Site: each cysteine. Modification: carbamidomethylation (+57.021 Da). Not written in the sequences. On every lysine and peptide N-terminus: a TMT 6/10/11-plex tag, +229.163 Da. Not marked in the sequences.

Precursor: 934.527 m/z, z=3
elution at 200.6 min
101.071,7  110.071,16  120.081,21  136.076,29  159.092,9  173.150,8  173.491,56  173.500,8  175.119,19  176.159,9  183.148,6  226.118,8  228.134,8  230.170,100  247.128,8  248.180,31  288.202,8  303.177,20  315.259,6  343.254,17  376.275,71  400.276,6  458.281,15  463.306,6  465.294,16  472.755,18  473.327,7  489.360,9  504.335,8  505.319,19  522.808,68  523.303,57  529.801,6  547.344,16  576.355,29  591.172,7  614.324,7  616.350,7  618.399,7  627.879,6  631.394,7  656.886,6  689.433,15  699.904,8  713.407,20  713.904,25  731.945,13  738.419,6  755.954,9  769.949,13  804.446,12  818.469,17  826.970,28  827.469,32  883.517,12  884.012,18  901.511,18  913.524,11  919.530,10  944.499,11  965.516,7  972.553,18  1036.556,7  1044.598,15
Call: LNKDDPIGNINLAM[+15.9949]EIAEK
Match probability: 0.99
Alternatives: none
Modified residues: oxidation on M14
Elemental formula: C114[13C]12H212N27[15N]3O38S
Calculated mass: 2800.5613 Da
Protein match: Actinin alpha 2 (ACTN2, A0A8D1QD64)
Protein's organism: Sus scrofa
Measured neutral mass: 2800.559 Da
Order not shown by the fragments: N2-D4, P6-I7, G8-N9, M14-E15
Ions assigned: 376.275 (y1) | 505.319 (y2) | 576.355 (y3) | 689.433 (y4) | 965.516 (y6) | 1036.556 (y7) | 343.254 (b1) | 465.294 (b4++) | 1044.598 (b5) | 522.808 (b5++) | 627.879 (b7++) | 713.407 (b9++) | 769.949 (b10++) | 826.970 (b11++) | 883.517 (b12++) | 972.553 (y7-CH4SO) | 315.259 (a1) | 230.170 (tag ion) | 713.904 (b9++ iso1) | 827.469 (b11++ iso1) | 884.012 (b12++ iso1)

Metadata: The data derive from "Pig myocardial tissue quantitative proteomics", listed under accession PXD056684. Sample from Sus scrofa domesticus. Conditions of this sample: strain: Large White; material: myocardial tissue. The peptides result from digestion with trypsin. Fragmentation: HCD; instrument: Orbitrap Fusion.